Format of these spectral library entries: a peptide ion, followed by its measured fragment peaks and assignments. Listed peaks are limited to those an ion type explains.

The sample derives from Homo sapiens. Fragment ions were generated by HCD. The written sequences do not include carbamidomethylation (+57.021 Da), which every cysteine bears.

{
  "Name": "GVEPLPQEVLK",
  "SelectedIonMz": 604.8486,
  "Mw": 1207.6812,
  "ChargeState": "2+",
  "ions": {"1052.603": [9, "y9+"],"1034.589": [5, "y9-H2O+"],"923.558": [100, "y8+"],"826.504": [5, "y7+"],"713.421": [61, "y6+"],"664.372": [2, "internal PLPQEV"],"616.368": [2, "y5+"],"595.839": [5, "precursor-H2O++"],"526.804": [11, "y9++"],"517.798": [7, "y9-H2O++"],"496.278": [4, "b5+"],"488.308": [3, "y4+"],"468.285": [3, "a5+"],"462.282": [62, "y8++"],"454.230": [2, "internal PQEV"],"413.754": [3, "y7++"],"383.193": [3, "b4+"],"357.214": [19, "y6++"],"286.140": [16, "b3+"],"260.198": [3, "y2+"],"258.145": [2, "a3+"],"227.102": [2, "internal EP"],"211.144": [11, "internal PL"],"209.092": [2, "internal EP-H2O"],"183.150": [9, "internal PL-CO"],"157.098": [43, "b2+"],"147.113": [5, "y1+"],"129.103": [31, "a2+"]}
}
Chance of being right: 99%

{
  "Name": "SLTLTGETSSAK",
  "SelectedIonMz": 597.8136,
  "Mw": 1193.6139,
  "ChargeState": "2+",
  "ions": {"994.505": [49, "y10+"],"976.497": [6, "y10-H2O+"],"893.458": [35, "y9+"],"875.445": [4, "y9-H2O+"],"780.373": [100, "y8+"],"762.362": [6, "y8-H2O+"],"679.325": [54, "y7+"],"661.316": [2, "y7-H2O+"],"622.304": [6, "y6+"],"604.294": [1, "y6-H2O+"],"588.809": [7, "precursor-H2O++"],"545.795": [1, "y11-H2O++ isotope"],"545.292": [1, "y11-H2O++"],"516.304": [2, "b5+"],"498.296": [3, "b5-H2O+"],"493.261": [14, "y5+"],"488.751": [18, "y10-H2O++"],"475.254": [1, "y5-H2O+"],"447.232": [1, "y9++"],"438.228": [3, "y9-H2O++"],"415.255": [2, "b4+"],"397.245": [9, "b4-H2O+"],"392.213": [8, "y4+"],"390.690": [2, "y8++"],"381.685": [1, "y8-H2O++"],"316.187": [3, "internal TLT"],"305.182": [8, "y3+"],"302.171": [27, "b3+"],"298.176": [3, "internal TLT-H2O"],"288.120": [3, "internal TGE"],"284.160": [32, "b3-H2O+"],"274.176": [1, "a3+"],"218.150": [3, "y2+"],"215.139": [16, "internal LT"],"201.123": [41, "b2+"],"197.129": [3, "internal LT-H2O"],"187.144": [27, "internal LT-CO"],"173.129": [78, "a2+"],"147.113": [4, "y1+"],"130.086": [2, "y1-NH3+"],"129.102": [3, "y1-H2O+"]}
}
Chance of being right: 99%

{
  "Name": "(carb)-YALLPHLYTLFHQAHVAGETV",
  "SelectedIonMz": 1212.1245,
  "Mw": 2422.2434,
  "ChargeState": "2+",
  "ions": {"1919.970": [20, "y17+"],"1685.857": [5, "y15+"],"1572.781": [12, "y14+"],"1409.716": [4, "y13+"],"1097.567": [4, "b9-H2O+"],"1048.514": [5, "y10+"],"960.990": [9, "y17++ isotope"],"960.493": [7, "y17++"],"783.398": [4, "y8+"],"738.393": [5, "b6+"],"712.361": [9, "y7+"],"601.337": [4, "b5+"],"504.280": [8, "b4+"],"391.196": [50, "b3+"],"363.202": [10, "a3+"],"308.171": [5, "internal AHV"],"278.113": [100, "b2+"],"207.076": [18, "b1+"],"179.081": [6, "a1+"],"136.075": [8, "immonium Y"]}
}
Chance of being right: 99%